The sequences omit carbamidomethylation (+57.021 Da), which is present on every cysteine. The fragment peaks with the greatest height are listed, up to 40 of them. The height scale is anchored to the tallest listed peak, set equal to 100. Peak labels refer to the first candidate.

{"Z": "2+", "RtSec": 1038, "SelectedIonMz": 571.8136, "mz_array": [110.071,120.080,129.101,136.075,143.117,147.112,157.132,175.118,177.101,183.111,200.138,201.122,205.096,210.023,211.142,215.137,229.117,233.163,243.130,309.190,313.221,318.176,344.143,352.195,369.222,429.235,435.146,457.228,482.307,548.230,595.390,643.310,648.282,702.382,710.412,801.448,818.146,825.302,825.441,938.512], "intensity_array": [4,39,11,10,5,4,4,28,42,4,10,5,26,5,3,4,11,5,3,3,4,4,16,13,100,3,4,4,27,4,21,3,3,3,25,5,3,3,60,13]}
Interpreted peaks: 175.12 = y1, 369.22 = y3, 482.31 = y4, 595.39 = y5, 710.41 = y6, 825.44 = y7, 205.10 = b2, 318.18 = b3, 548.23 = b5, 352.20 = y3-17, 643.31 = b6-18, 177.10 = a2, 201.12 = internal-ID-28, 211.14 = internal-IP, 229.12 = internal-ID, 344.14 = internal-IDD, 457.23 = internal-IDDI, 120.08 = immonium F
Top hit: GFIDDIIPPR (prob. 99%)
Modified residues: none
Molecular formula: C53H83N13O15
Monoisotopic mass: 1141.6132 Da
Error: -0.4 ppm
Intensity explained: 79%
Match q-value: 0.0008
Protein match: Propionyl-CoA carboxylase beta chain, mitochondrial (pccB, Q8T131)
Protein positions: 514-523
Protein's organism: Dictyostelium discoideum
Order not fixed by the main ion series: G1-F2

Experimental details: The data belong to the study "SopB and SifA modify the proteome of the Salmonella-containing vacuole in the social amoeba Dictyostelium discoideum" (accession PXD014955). The study's record names Dictyostelium discoideum and Salmonella enterica subsp. enterica serovar Typhimurium str. 14028S. The peptides result from digestion with trypsin. Mass spectrometer: Q Exactive. Fragmentation method: HCD.